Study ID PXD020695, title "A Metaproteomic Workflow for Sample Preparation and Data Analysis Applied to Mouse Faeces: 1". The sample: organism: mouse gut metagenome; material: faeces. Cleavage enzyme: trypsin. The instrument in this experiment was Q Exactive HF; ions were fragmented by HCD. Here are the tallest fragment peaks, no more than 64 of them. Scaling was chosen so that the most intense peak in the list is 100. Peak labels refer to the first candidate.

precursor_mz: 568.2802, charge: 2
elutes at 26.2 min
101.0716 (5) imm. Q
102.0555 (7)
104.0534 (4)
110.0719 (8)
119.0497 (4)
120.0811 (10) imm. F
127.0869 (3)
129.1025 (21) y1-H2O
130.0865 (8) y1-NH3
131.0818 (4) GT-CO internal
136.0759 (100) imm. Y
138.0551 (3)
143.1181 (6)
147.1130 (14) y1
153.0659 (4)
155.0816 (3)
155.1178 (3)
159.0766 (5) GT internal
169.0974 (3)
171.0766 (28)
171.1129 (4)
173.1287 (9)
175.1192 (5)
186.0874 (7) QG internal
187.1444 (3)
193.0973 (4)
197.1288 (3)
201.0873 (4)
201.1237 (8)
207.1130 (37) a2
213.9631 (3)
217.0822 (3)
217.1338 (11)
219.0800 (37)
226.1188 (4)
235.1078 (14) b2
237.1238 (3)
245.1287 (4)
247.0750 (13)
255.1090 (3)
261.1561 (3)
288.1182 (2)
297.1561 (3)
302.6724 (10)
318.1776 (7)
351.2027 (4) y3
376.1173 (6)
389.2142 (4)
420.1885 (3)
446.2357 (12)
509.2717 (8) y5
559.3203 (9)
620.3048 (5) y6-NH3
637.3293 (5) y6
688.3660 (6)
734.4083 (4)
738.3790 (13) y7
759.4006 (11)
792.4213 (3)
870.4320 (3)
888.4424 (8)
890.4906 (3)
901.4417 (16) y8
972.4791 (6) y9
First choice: YAYTQGTGFK (90%)
Formula: C53H74N12O16
Mass error: +9.9 ppm
Matched intensity: 49%
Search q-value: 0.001
Observed mass: 1134.546 Da